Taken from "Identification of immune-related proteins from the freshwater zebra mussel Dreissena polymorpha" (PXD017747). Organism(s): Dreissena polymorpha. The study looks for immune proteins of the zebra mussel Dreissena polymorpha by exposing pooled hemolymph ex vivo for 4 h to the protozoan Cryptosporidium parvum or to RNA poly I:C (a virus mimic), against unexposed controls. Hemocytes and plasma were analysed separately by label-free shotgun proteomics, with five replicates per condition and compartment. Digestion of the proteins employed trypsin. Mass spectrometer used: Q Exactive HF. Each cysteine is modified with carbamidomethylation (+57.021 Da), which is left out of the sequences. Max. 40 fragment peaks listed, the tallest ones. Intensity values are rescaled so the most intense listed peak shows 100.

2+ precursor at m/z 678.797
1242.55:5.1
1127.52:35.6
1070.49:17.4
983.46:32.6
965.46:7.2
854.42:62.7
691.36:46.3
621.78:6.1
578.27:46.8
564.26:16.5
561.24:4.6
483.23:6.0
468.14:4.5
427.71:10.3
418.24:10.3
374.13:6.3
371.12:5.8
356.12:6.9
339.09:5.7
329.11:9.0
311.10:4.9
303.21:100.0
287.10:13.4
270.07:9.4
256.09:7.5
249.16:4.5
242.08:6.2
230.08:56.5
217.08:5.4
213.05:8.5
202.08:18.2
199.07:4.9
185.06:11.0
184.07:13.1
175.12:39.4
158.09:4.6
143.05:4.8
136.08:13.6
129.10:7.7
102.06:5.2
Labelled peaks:
| m/z | ion |
|---|---|
| 175.12 | y1 +R |
| 303.21 | y2 +K |
| 418.24 | y3 +D |
| 578.27 | y4 +C |
| 691.36 | y5 +I |
| 854.42 | y6 +Y |
| 427.71 | y6++ |
| 983.46 | y7 +E |
| 1070.49 | y8 +S |
| 1127.52 | y9 +G |
| 564.26 | y9++ |
| 1242.55 | y10 +D |
| 621.78 | y10++ |
| 230.08 | b2 +ND |
| 287.10 | b3 +G |
| 374.13 | b4 +S |
| 158.09 | y1-NH3 |
| 561.24 | y4-NH3 |
| 965.46 | y7-H2O |
| 483.23 | y7-H2O++ |
| 213.05 | b2-NH3 |
| 270.07 | b3-NH3 |
| 356.12 | b4-H2O |
| 202.08 | a2 |
| 199.07 | int(SE-H2O) |
| 217.08 | int(SE) |
| 102.06 | E immonium |
| 136.08 | Y immonium |
Call: NDGSEYICDKR
Confidence: 0.99
PTMs: only the fixed ones; Formula: C54H85N17O22S; Intensity explained: 88%; Protein match: Uncharacterized protein (DPMN_031324, A0A9D4RH80); Protein's organism: Dreissena polymorpha; Precursor neutral mass: 1355.579 Da; Stretches of unproven order: none